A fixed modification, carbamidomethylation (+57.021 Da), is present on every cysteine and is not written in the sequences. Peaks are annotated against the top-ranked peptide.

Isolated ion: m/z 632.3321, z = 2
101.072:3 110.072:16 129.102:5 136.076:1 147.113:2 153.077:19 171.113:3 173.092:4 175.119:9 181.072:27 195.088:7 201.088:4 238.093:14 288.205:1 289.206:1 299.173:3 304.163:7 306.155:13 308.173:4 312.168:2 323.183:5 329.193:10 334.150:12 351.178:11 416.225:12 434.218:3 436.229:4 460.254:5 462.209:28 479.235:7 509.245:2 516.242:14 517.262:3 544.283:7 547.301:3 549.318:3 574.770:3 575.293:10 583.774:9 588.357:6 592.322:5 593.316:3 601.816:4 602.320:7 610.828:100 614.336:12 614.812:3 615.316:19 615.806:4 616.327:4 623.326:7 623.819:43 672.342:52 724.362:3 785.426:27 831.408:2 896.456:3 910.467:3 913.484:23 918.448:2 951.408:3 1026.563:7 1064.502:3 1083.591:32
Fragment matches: 101.072 (imm. Q); 110.072 (imm. H); 153.077 (a1); 171.113 (internal-GL); 175.119 (y1); 181.072 (b1); 238.093 (b2); 299.173 (internal-GLQ); 312.168 (y3-NH3); 323.183 (a3); 329.193 (y3); 351.178 (b3); 416.225 (y4); 462.209 (b4-NH3); 479.235 (b4); 544.283 (y5); 575.293 (b5-NH3); 592.322 (b5); 615.316 (y6); 623.326 (precursor-H2O++); 623.819 (precursor-NH3++); 672.342 (y7); 785.426 (y8); 831.408 (b8-NH3); 896.456 (y9-NH3); 913.484 (y9); 918.448 (b9-NH3); 1026.563 (y10); 1083.591 (y11)
Best candidate: [Carbamyl]-HGLQLGAQSPGR (confidence 99%)
Modified residues: carbamylation on the N-terminus
Mass error: +1.3 ppm
From protein: Zinc finger protein 687 (ZNF687, Q8N1G0)
Taxon: Homo sapiens

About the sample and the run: The specimen is from Homo sapiens. The sample: strain: U2OS; treatment: hydroxyurea; time: 24 h; extract: His10-SUMO-2 conjugate purification (denaturing). Proteins were cut into peptides with trypsin. The method of fragmentation was HCD.